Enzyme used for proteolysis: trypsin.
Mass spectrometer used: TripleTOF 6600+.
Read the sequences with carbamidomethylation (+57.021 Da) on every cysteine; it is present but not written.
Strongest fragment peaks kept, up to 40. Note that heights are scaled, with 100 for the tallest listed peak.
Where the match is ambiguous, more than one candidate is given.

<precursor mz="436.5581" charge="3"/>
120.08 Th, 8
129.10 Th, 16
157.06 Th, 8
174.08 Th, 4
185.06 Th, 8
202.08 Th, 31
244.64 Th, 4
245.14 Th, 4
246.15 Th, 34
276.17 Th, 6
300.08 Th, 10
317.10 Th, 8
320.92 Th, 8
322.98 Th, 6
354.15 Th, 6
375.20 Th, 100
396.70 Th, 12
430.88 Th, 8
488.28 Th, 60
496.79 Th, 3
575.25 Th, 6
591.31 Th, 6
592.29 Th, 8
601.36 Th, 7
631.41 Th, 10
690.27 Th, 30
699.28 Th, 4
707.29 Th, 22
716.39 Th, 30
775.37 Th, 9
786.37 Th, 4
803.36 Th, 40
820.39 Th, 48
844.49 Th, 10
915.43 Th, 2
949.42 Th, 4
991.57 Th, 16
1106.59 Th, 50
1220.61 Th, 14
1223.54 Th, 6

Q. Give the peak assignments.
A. 246.15 (y2 +AR) | 375.20 (y3 +E) | 488.28 (y4 +I) | 244.64 (y4(2+)) | 601.36 (y5 +I) | 716.39 (y6 +D) | 844.49 (y7 +K) | 991.57 (y8 +F) | 1106.59 (y9 +D) | 1220.61 (y10 +N) | 202.08 (b2 +SN) | 317.10 (b3 +D) | 707.29 (b6 +FKD) | 354.15 (b6(2+)) | 820.39 (b7 +I) | 185.06 (b2-17) | 300.08 (b3-17) | 575.25 (b5-17) | 690.27 (b6-17) | 803.36 (b7-17) | 430.88 (precursor-17(3+)) | 276.17 (internal FK) | 120.08 (imm(F))

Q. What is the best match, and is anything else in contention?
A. SNDFKDIIEAR
Est. probability: 0.99

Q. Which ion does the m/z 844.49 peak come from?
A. The ion y7 gives the peak at m/z 844.49; it corresponds to the last 7 residues (KDIIEAR), charge 1+.

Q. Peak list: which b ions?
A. b2, b3, b6 and b7.

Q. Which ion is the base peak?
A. The m/z 375.20 peak is y3, meaning the last 3 residues (EAR), charge 1+.

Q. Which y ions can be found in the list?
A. y2, y3, y4, y5, y6, y7, y8, y9 and y10.